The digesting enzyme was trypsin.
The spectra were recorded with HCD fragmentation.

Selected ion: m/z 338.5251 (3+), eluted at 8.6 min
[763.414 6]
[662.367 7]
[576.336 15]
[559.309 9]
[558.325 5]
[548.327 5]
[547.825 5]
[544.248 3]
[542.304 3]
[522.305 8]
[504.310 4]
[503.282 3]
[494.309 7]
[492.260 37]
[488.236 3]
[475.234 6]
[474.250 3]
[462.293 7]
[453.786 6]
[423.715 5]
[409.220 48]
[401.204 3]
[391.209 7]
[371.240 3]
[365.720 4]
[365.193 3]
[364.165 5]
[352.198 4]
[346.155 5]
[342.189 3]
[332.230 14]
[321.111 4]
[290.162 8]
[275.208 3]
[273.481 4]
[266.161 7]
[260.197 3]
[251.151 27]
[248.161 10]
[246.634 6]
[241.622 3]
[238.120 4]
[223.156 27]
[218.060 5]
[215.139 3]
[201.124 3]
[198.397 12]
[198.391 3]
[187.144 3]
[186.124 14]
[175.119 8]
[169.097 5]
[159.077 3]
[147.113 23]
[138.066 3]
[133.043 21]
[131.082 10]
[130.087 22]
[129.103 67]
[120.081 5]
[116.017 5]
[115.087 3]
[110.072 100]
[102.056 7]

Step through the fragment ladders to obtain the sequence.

The neutral mass of the precursor (m/z 338.5251, 3+) is 1012.553 Da.

y series, read from the C-terminus, starting from water plus a proton (19.018):
y1 147.113: +128.095 = K
y2 275.208: +128.095 = K
y3 332.230: +57.022 = G
y4 492.260: +160.030 = C(+57.02)
y6 662.367: +170.107 = a gap, perhaps A + V, or G + L/I
y7 763.414: +101.047 = T
Between the last y ion and the whole peptide (MH+): 250.15 = a gap, perhaps H + L/I

b ladder, starting at 1.007 for a proton, read from the N-terminus:
b2 251.151: +250.144 = a gap, perhaps H + L/I
b3 352.198: +101.047 = T
b4 409.220: +57.022 = G
b5 522.305: +113.085 = L/I

That gives [250.144]TGLC(+57.02)GKK; these steps do not settle the rest. Any L could be I.

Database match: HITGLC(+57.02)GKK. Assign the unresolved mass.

Gap 250.144 -> HI (250.143)
Calculated mass 1012.549 Da; observed 1012.553 Da.

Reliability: secure, 99%
Ions assigned: 147.113: y1 +K; 275.208: y2 +K; 332.230: y3 +G; 492.260: y4 +C(+57.02); 246.634: y4++; 662.367: y6 +GL; 763.414: y7 +T; 251.151: b2 +HI; 352.198: b3 +T; 409.220: b4 +G; 522.305: b5 +L; 129.103: y1-H2O; 130.087: y1-NH3; 474.250: y4-H2O; 475.234: y4-NH3; 238.120: y4-NH3++; 391.209: b4-H2O; 223.156: a2; 494.309: a5; 131.082: int(TG-CO); 159.077: int(TG); 186.124: int(GK); 187.144: int(IT-CO); 215.139: int(IT); 218.060: int(C(+57.02)G); 346.155: int(C(+57.02)GK); 110.072: Imm-H; 133.043: Imm-C(cam)